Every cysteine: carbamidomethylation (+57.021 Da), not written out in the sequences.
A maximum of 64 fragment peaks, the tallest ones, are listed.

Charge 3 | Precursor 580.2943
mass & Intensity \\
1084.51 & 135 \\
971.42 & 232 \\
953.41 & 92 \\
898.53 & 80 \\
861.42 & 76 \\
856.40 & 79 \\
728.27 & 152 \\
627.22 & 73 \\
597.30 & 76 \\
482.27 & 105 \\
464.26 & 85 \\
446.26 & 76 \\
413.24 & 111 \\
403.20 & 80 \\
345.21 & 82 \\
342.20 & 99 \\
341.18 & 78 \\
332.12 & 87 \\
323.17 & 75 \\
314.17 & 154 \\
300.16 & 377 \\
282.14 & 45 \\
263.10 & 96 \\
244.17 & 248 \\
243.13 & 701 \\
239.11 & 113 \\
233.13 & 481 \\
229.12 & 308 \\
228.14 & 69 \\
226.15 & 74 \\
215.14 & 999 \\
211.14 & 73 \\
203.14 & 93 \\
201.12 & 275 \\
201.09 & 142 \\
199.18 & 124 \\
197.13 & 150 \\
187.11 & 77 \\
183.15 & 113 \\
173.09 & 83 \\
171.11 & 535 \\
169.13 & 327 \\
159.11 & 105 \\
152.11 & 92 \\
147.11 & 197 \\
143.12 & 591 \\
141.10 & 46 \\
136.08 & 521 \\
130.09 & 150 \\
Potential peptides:
1. LEAVELIDCVDHTPK (confidence 0.99)
Modifications: only the fixed ones
Formula: C75H123N19O26S
Mass error: +0.2 ppm
Protein match: Glutathione S-transferase omega (GSTO1, A0A5F5PNA8)
Measured neutral mass: 1737.861 Da
Order taken from the database: L1-E2, E5-L6, C9-V10
Assigned peaks:
- y1, 147.11
- y2, 244.17
- y3, 345.21
- y4, 482.27
- y5, 597.30
- y7, 856.40
- y8, 971.42
- y9, 1084.51
- b2, 243.13
- b3, 314.17
- b4, 413.24
- y1-NH3, 130.09
- y2-H2O, 226.15
- y4-H2O, 464.26
- y8-H2O, 953.41
- a2, 215.14
- internal EAV-H2O, 282.14
- internal EAV, 300.16
- internal VEL, 342.20

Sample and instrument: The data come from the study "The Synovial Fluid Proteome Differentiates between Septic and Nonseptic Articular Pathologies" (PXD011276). Sample from Equus caballus. Sample conditions: material: synovial fluid; health: osteoarthritis; extract: ProteoMiner low-abundance protein enrichment, on-bead tryptic digest. Protease used: trypsin. Measurements were performed with Q Exactive as the instrument.